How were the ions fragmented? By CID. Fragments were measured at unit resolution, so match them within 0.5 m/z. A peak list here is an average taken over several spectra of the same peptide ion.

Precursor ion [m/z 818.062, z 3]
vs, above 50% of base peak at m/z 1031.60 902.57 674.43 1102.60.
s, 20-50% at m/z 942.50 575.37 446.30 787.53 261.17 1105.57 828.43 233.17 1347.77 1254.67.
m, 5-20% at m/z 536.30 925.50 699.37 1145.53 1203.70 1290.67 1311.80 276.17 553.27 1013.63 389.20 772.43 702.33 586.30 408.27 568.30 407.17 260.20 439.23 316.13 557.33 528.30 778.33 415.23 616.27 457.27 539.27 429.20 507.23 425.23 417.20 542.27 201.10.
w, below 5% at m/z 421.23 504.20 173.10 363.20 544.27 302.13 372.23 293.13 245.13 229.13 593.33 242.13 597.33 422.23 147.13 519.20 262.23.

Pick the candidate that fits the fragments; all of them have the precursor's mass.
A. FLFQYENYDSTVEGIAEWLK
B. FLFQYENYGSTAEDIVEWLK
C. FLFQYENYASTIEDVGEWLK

Choice B, FLFQYENYGSTAEDIVEWLK.

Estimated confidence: 99%
Fragment ions: y1 147.13, a2 233.17, y2-H2O 242.13, y2 260.20, b2 261.17, b3 408.27, y3-NH3 429.20, y3 446.30, b4 536.30, b8^2 553.27, y4-H2O 557.33, y4 575.37, y10-H2O^2 593.33, b10-H2O^2 616.27, y5 674.43, b5 699.37, b12-H2O^2 702.33, y6 787.53, b6 828.43, y7 902.57, b7-NH3 925.50, b7 942.50, y8-H2O 1013.63, y8 1031.60, y9 1102.60, b8 1105.57, b9-NH3 1145.53, y10 1203.70, y11 1290.67, y12 1347.77